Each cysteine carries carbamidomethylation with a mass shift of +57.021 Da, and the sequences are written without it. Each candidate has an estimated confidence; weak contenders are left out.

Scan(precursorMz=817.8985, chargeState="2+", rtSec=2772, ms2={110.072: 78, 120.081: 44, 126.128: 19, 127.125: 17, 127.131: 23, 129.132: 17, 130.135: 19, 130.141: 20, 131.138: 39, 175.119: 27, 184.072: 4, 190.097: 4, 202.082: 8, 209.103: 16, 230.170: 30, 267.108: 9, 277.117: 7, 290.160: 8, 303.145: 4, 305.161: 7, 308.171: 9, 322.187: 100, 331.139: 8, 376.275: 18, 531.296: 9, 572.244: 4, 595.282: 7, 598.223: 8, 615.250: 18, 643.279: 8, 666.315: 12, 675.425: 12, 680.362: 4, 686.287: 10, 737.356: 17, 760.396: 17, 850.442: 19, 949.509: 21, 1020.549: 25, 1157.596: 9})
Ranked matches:
#1 [Carbamyl]-GTFEHAVLAAGTDFR (very strong)
Theoretical neutral mass: 1633.7849 Da | Precursor error: -1.5 ppm | Backbone bonds with an ion: 10 of 14 | Source protein: Pre-mRNA-processing factor 39 (PRPF39, Q86UA1) | Protein's organism: Homo sapiens | Measured neutral mass: 1633.782 Da
Assignments: 322.187 = y2, 110.072 = imm H, 120.081 = imm F, 175.119 = y1, 1020.549 = y10, 949.509 = y9, 850.442 = y8, 615.250 = b5, 737.356 = y7, 209.103 = int(HA), 666.315 = y6, 686.287 = b6, 267.108 = int(EH), 308.171 = int(HAV), 1157.596 = y11, 331.139 = b3-H2O, 202.082 = b2, 277.117 = int(FE), 595.282 = y5, 305.161 = y2-NH3, 184.072 = b2-H2O

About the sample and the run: Source organism: Homo sapiens. Experimental condition: strain: U1810; material: lung cancer cell line cells; time: 32 h after transfection; method: TMT-10plex, HiRIEF, Q Exactive. Proteins were digested with trypsin. Fragmentation by HCD.